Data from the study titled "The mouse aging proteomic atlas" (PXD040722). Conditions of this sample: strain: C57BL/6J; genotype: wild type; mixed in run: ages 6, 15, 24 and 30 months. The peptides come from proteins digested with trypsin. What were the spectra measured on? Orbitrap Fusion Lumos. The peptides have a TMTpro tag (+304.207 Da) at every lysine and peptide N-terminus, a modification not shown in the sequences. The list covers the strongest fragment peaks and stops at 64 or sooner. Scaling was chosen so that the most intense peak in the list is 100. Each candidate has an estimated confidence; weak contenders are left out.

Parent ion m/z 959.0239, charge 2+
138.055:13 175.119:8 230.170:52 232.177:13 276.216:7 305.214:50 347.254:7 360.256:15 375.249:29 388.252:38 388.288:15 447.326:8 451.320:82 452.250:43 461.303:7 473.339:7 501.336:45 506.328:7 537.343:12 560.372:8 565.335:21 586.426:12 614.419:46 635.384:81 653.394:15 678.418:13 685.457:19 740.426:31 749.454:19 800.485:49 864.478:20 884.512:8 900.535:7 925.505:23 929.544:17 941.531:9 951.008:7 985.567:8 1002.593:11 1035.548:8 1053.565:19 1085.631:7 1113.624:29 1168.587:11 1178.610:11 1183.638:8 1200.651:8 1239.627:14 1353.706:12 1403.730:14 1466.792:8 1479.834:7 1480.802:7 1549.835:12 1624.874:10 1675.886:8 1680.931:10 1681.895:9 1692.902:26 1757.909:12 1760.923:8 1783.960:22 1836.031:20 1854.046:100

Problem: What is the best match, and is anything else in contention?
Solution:
- M[Oxidation]LLADQGQSW[Oxidation]K	90%

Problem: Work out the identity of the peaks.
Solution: 451.320 is y1, 653.394 is y2, 740.426 is y3, 925.505 is y5, 1053.565 is y6, 1168.587 is y7, 1239.627 is y8, 452.250 is b1, 565.335 is b2, 678.418 is b3, 749.454 is b4, 864.478 is b5, 635.384 is y2-18, 1035.548 is y6-18, 501.336 is b2-64, 614.419 is b3-64, 685.457 is b4-64, 800.485 is b5-64, 985.567 is b7-64, 1113.624 is b8-64, 1200.651 is b9-64, 537.343 is a2, 305.214 is whole tag

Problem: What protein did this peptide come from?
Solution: Glutathione S-transferase P 2 (Gstp2, P46425), residues 20 to 30 (shared; other genes: 2).

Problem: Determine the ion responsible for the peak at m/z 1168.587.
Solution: The ion observed at m/z 1168.587 is y7. It represents the last 7 residues (DQGQSWK), charge 1+.

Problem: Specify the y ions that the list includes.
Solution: y1, y2, y3, y5, y6, y7 and y8.

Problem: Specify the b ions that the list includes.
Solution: b1, b2, b3, b4 and b5.